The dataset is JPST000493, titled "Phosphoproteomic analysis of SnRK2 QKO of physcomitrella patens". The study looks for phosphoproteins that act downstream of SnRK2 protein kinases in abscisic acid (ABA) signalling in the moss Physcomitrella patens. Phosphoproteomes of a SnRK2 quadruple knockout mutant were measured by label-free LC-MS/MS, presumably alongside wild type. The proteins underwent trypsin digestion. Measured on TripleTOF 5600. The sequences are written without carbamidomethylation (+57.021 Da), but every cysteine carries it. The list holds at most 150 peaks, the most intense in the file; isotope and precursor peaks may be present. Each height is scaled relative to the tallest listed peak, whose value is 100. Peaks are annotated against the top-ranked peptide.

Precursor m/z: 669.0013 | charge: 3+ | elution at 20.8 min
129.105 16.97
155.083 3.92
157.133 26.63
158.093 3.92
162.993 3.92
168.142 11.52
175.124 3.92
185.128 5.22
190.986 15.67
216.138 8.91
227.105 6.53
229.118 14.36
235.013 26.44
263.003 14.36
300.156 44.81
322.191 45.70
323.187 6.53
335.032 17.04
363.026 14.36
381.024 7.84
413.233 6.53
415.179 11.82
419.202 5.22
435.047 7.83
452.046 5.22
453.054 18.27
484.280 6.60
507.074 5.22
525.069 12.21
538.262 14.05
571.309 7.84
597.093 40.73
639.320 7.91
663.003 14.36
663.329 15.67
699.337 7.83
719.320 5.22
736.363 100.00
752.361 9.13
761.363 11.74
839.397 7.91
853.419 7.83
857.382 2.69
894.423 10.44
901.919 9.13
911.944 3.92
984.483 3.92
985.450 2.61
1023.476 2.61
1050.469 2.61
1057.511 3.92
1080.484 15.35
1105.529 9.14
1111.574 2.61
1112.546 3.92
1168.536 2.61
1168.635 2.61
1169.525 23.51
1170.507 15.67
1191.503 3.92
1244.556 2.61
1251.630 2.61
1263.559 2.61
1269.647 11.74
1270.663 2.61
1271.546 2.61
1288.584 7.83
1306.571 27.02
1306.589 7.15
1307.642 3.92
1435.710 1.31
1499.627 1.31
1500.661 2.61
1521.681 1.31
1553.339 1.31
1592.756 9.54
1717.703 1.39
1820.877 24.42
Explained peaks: 322.191 is y2 +FR | 538.262 is y4 +TD | 639.320 is y5 +T | 736.363 is y6 +P | 419.202 is y7(2+) +T | 894.423 is y8 +G | 1023.476 is y9 +E | 1080.484 is y10 +G | 1306.589 is y12 +PE | 761.363 is y14(2+) +SK | 1592.756 is y15 +A | 853.419 is y16(2+) +L | 1820.877 is y17 +D | 185.128 is b2 +AL | 300.156 is b3 +D | 413.233 is b4 +L | 484.280 is b5 +A | 571.309 is b6 +S | 1111.574 is b11 | 1269.647 is b13 +GT | 158.093 is y1-NH3 | 1288.584 is y12-H2O | 752.361 is y14-H2O(2+) | 901.919 is y17-H2O(2+) | 1251.630 is b13-H2O | 157.133 is a2 | 663.003 is prec-H2O(3+) | 663.329 is prec-NH3(3+) | 229.118 is internal LD
Plausible peptides:
- ALDLASKPEGEGTPTTDFR | confident, 99%
Modifications: none
Theoretical neutral mass: 2003.9800 Da
Precursor mass error: +1.0 ppm